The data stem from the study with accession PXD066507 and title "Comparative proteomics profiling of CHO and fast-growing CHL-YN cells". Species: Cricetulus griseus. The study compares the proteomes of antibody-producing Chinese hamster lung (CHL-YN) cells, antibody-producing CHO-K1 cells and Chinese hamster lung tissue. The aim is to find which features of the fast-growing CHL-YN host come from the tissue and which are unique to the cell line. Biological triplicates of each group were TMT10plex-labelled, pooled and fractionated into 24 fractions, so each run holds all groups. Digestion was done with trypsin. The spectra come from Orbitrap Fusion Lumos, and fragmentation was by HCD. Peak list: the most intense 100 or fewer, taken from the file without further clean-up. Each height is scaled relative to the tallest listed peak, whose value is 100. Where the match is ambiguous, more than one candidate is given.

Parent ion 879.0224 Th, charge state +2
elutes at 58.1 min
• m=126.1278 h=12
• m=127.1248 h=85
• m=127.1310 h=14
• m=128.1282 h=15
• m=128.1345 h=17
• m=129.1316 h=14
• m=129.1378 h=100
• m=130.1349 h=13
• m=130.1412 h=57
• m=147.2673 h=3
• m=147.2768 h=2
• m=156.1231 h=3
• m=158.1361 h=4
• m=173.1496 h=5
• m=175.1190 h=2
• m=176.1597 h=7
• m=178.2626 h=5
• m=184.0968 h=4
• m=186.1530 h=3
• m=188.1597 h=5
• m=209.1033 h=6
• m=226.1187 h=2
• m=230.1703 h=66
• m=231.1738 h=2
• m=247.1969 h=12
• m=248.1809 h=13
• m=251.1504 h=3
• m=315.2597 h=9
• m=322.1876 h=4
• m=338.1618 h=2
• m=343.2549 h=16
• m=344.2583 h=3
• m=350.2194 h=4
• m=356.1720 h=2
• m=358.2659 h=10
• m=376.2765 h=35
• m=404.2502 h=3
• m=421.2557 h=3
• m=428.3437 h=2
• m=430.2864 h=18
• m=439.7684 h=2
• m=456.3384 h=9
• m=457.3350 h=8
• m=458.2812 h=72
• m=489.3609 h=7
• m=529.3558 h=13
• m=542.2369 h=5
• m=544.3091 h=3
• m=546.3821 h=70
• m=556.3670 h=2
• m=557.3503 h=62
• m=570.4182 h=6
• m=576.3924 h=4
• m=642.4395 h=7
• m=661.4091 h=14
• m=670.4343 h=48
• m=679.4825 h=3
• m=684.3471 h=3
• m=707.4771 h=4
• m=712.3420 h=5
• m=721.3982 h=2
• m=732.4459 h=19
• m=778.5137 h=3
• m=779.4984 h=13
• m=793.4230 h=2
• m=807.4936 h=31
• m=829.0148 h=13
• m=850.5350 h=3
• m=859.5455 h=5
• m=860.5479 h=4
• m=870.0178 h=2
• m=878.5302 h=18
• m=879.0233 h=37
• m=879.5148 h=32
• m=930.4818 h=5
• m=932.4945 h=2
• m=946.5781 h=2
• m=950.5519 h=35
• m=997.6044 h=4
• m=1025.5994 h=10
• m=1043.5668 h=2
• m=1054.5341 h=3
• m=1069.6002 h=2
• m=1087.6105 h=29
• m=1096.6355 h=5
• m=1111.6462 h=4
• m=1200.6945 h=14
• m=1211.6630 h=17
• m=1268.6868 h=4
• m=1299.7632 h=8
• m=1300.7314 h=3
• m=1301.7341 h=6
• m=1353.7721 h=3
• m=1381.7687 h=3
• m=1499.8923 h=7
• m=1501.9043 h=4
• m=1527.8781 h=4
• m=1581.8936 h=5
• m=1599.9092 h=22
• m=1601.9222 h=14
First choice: [TMT6plex]-K[Succinyl]VIHAFADGLK[TMT6plex] (prob. 90%)
Modifications: a TMT 6/10/11-plex tag on the N-terminus, succinylation on K1 and a TMT 6/10/11-plex tag on K11; Molecular formula: C76[13C]8H135N17[15N]2O21; Precursor mass error: +0.8 ppm; Cleavages seen: 10 of 10; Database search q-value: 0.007; Neutral mass: 1756.030 Da
Ion assignments:
reporter ion: 126.1278
reporter ion: 127.1248
reporter ion: 127.1310
reporter ion: 128.1282
reporter ion: 128.1345
reporter ion: 129.1316
reporter ion: 129.1378
reporter ion: 130.1349
reporter ion: 130.1412
int. HA: 209.1033
cleaved tag: 230.1703
cleaved tag isotope: 231.1738
int. IH: 251.1504
int. IHA: 322.1876
int. VIH: 350.2194
int. HAF: 356.1720
y1-H2O: 358.2659
y1: 376.2765
int. VIHA: 421.2557
a1: 430.2864
b5 2+: 439.7684
b1: 458.2812
y2: 489.3609
a2: 529.3558
y8 2+: 544.3091
y3: 546.3821
b2: 557.3503
a3: 642.4395
y4: 661.4091
b3: 670.4343
y5: 732.4459
a4: 779.4984
b4: 807.4936
precursor-H2O 2+: 870.0178
precursor 2+: 879.0233
y7: 950.5519
a6: 997.6044
b6: 1025.5994
y8-H2O: 1069.6002
y8: 1087.6105
b7: 1096.6355
y9: 1200.6945
b8: 1211.6630
b9: 1268.6868
y10: 1299.7632
a10: 1353.7721
b10: 1381.7687